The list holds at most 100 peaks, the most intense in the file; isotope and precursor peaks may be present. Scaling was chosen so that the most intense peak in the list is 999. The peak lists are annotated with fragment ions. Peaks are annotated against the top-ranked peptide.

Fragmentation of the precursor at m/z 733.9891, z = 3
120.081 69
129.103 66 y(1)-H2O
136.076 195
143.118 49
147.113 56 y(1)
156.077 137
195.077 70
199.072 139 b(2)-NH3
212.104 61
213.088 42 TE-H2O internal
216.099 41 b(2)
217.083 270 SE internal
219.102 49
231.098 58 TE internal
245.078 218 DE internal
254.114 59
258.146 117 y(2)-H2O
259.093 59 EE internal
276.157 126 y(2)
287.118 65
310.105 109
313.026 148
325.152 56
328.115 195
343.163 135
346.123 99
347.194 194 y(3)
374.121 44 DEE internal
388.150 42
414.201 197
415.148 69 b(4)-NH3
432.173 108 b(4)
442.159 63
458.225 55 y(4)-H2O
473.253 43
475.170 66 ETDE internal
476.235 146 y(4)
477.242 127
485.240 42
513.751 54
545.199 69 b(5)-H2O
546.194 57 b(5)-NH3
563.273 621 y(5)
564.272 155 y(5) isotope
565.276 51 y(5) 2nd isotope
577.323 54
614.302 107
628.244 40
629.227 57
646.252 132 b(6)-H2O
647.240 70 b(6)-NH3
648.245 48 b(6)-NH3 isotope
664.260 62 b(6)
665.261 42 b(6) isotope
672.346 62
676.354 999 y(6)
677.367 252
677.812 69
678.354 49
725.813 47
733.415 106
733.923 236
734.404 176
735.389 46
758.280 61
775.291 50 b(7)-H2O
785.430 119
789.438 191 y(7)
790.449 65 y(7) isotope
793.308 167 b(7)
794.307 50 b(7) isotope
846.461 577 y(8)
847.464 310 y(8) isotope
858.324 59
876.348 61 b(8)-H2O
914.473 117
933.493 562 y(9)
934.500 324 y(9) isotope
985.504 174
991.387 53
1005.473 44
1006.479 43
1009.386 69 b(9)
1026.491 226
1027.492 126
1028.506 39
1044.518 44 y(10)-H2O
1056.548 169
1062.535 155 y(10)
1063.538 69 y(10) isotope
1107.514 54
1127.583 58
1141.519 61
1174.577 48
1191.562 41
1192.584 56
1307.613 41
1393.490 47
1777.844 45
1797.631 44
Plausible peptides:
* QSSEMTETDEESGILSEAEK	high
Chemical formula: C87H142N22O42S; Theoretical neutral mass: 2198.9373 Da; Error: +3.7 ppm; Explained intensity: 57%; Cleavages seen: 15 of 19; Protein: GON-4-like protein (GON4L, Q3T8J9); Residues: 411-430; Taxon: Homo sapiens; Observed mass: 2198.945 Da; Order not fixed by the main ion series: Q1-S2, S3-E4, M5-T6, T8-D9

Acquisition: Sample source (organism): Homo sapiens. Proteolysis: trypsin. The peptide ions were fragmented by HCD.